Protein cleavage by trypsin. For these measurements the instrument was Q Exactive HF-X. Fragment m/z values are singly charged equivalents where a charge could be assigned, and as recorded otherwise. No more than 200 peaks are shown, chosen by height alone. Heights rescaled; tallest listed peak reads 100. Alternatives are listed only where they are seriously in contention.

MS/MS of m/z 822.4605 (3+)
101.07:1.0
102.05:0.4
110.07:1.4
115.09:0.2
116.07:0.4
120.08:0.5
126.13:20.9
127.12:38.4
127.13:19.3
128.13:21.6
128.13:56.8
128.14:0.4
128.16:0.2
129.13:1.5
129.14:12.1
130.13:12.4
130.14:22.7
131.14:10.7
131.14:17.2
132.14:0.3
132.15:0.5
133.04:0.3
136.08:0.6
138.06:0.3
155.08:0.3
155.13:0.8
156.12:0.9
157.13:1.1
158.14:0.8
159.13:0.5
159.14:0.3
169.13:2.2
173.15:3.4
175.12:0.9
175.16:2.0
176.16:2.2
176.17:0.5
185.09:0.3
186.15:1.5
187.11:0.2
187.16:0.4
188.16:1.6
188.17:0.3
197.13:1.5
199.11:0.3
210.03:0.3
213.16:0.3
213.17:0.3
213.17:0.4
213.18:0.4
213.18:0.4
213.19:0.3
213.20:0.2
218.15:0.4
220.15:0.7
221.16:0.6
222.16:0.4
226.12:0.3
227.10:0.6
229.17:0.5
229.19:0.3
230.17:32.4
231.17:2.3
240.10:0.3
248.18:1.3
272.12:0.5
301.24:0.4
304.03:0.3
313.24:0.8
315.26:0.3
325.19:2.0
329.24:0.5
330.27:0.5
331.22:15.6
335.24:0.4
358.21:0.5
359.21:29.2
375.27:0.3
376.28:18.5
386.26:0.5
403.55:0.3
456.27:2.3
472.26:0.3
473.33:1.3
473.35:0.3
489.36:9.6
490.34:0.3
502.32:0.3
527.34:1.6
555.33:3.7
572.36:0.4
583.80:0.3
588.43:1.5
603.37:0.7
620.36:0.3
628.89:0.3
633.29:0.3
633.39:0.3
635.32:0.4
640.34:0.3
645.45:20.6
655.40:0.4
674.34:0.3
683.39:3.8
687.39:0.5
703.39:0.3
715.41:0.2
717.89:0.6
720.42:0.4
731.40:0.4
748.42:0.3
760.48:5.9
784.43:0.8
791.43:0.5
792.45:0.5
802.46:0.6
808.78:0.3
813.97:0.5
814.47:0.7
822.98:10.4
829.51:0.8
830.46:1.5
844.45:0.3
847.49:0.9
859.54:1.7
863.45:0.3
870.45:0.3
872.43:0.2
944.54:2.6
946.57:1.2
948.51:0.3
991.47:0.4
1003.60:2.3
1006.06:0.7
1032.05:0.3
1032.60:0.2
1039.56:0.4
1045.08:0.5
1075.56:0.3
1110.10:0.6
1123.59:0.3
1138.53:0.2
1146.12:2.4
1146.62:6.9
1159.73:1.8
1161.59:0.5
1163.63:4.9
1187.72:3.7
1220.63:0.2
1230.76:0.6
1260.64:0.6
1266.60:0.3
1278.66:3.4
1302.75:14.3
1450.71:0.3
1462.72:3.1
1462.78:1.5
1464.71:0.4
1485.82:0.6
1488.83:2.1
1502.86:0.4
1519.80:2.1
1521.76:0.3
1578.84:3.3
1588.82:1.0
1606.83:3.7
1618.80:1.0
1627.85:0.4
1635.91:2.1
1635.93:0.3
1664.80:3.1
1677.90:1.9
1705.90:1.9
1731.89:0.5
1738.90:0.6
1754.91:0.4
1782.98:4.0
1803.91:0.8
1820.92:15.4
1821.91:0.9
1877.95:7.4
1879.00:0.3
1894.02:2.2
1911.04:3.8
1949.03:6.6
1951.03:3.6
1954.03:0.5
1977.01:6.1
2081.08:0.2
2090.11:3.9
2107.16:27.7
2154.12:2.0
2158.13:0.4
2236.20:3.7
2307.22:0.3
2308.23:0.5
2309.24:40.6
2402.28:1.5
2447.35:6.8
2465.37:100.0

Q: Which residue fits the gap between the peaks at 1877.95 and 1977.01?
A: Spacing 99.06 -> valine (V), residue mass 99.07.

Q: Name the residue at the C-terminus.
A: Lysine [K].

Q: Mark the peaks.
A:
mz,ion
101.07,imm. Q
102.05,imm. E
120.08,imm. F
126.13,reporter ion
127.12,reporter ion
127.13,reporter ion
128.13,reporter ion
128.13,reporter ion
128.14,reporter ion
129.13,reporter ion
129.14,reporter ion
130.13,reporter ion
130.14,reporter ion
131.14,reporter ion
131.14,reporter ion
132.14,reporter ion M+1
132.15,reporter ion M+1
133.04,imm. C(cam)
169.13,int(PV-CO)
187.11,int(SV)
197.13,int(PV)
213.16,int(VI)
230.17,intact tag
231.17,intact tag M+1
272.12,int(VDG)
325.19,int(PVQ)
331.22,a1
359.21,b1
376.28,y1
456.27,b2
472.26,int(PVQF)
489.36,y2
527.34,a3
555.33,b3
588.43,y3
620.36,int(FK[TMT6plex]D)
633.39,int(QFK[TMT6plex])
645.45,y4
655.40,a4
683.39,b4
748.42,int(QFK[TMT6plex]D)
760.48,y5
802.46,a5
829.51,int(PVQFK[TMT6plex])
830.46,b5
844.45,b11-H2O²⁺
859.54,y6
944.54,int(PVQFK[TMT6plex]D)
946.57,y7
1003.60,y8
1045.08,y15-H2O²⁺
1159.73,a6
1163.63,y9
1187.72,b6
1260.64,y10-H2O
1278.66,y10
1302.75,b7
1462.78,b8
1519.80,b9
1578.84,a10
1588.82,b10-H2O
1606.83,b10
1635.91,y11
1677.90,a11
1705.90,b11
1782.98,y12
1803.91,b12-NH3
1820.92,b12
1877.95,b13
1894.02,y13-NH3
1911.04,y13
1949.03,a14
1977.01,b14
2090.11,b15
2107.16,y15
2465.37,precursor

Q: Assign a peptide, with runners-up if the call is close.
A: [TMT6plex]-EPVQFK[TMT6plex]DC[Carbamidomethyl]GSVDGVIK[TMT6plex]
Confidence: 99%
Lower-ranked matches: n/a